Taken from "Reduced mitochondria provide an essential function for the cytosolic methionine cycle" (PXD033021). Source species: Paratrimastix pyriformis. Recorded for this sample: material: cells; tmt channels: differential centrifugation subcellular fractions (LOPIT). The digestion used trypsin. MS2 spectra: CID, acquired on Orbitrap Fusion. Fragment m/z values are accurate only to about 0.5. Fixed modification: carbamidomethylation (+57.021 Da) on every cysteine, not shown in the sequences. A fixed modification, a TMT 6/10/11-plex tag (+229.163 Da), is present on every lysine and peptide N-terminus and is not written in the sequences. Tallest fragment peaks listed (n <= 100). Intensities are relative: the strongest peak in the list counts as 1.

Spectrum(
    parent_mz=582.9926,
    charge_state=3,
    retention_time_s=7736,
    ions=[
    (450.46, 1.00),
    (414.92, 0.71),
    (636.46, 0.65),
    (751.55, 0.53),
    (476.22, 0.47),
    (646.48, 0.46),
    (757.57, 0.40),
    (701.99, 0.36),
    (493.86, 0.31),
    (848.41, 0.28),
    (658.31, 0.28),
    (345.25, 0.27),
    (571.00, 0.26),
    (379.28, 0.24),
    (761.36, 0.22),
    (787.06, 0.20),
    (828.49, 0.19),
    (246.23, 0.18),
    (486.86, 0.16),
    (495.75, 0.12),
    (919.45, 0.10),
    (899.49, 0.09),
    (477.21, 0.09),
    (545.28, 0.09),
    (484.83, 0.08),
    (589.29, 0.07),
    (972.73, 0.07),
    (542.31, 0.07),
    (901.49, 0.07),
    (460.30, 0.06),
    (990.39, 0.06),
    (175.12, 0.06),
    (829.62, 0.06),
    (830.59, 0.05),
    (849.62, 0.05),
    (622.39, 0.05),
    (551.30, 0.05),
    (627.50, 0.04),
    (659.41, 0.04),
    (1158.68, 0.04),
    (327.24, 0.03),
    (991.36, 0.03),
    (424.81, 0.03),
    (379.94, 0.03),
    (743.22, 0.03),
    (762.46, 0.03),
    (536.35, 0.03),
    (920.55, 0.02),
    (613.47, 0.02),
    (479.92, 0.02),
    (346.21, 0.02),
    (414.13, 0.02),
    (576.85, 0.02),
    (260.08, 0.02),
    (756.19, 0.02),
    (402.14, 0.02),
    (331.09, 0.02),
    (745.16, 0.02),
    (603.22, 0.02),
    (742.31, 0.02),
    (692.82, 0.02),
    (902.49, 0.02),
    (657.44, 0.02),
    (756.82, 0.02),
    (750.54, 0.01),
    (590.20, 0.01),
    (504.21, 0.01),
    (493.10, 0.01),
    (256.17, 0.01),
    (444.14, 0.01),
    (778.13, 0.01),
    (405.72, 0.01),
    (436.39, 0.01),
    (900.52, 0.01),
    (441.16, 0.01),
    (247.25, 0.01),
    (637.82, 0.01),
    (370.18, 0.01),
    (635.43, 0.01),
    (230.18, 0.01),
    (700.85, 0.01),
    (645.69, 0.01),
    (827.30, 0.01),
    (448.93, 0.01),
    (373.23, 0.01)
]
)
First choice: LSDIVAASDGIMVAR - confident
PTMs: only the fixed ones
Mass error: +0.6 ppm
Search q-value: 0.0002
Measured neutral mass: 1745.956 Da
Order not shown by the fragments: L1-I4
Ion assignments:
* 450.46 = b_7++
* 414.92 = b_6++
* 636.46 = b_11++
* 751.55 = b_13++
* 476.22 = y_4
* 646.48 = y_6
* 757.57 = b_5
* 701.99 = b_12++
* 493.86 = b_8++
* 848.41 = y_8
* 658.31 = b_4
* 345.25 = y_3
* 571.00 = b_10-H2O++
* 379.28 = b_5++
* 761.36 = y_7
* 787.06 = b_14++
* 828.49 = b_6
* 246.23 = y_2
* 486.86 = y_10-H2O++
* 495.75 = y_10++
* 919.45 = y_9
* 899.49 = b_7
* 477.21 = y_4 iso1
* 545.28 = b_3 or y_11++
* 484.83 = b_8-H2O++
* 589.29 = y_5
* 542.31 = b_9-H2O++
* 460.30 = y_9++
* 990.39 = y_10
* 175.12 = y_1
* 829.62 = b_6 iso1
* 551.30 = b_9++
* 627.50 = b_11-H2O++
* 1158.68 = b_10
* 327.24 = y_3-H2O
* 991.36 = y_10 iso1
* 424.81 = y_8++
* 762.46 = y_7 iso1
* 536.35 = y_11-H2O++
* 920.55 = y_9 iso1
* 590.20 = y_5 iso1
* 900.52 = b_7 iso1